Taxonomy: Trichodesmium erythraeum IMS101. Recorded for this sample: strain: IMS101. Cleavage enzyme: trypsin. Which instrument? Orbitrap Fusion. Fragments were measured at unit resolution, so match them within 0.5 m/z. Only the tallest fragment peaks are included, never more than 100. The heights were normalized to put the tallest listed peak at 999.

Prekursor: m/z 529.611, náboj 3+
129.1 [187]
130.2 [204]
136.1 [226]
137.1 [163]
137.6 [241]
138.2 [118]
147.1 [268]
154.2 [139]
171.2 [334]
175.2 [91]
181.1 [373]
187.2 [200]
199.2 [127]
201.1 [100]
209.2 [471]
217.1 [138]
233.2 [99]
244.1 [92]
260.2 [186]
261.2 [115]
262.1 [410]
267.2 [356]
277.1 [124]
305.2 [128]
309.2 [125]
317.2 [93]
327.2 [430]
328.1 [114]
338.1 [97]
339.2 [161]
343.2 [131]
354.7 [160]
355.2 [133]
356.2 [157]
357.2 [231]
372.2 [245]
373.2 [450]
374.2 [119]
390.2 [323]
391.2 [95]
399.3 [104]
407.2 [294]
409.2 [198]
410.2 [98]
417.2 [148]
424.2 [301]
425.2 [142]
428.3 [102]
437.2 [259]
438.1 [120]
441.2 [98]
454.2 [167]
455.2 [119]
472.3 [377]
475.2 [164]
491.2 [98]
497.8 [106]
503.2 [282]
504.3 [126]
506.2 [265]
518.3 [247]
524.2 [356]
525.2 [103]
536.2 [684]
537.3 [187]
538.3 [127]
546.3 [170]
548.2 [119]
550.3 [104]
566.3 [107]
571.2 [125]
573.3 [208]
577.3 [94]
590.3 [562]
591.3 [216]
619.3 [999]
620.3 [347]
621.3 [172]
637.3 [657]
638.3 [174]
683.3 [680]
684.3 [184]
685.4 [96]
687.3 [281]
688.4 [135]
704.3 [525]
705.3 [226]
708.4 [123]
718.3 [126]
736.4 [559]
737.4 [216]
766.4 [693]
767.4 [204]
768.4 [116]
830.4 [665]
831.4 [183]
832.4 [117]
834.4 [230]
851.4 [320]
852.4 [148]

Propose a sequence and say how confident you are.
ADLHSLVFNSIQDK (prob. 99%)

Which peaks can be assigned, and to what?
147.1,y1
262.1,y2
390.2,y3
503.2,y4
590.3,y5
704.3,y6
851.4,y7
437.2,b4
524.2,b5
637.3,b6
736.4,b7
244.1,y2-H2O
372.2,y3-H2O
573.3,y5-NH3
687.3,y6-NH3
619.3,b6-H2O
506.2,b5-H2O or y13+++
391.2,y3 M+1
504.3,y4 M+1
525.2,b5 M+1
591.3,y5 M+1
620.3,b6-H2O M+1
638.3,b6 M+1
688.4,y6-NH3 M+1
705.3,y6 M+1
737.4,b7 M+1
852.4,y7 M+1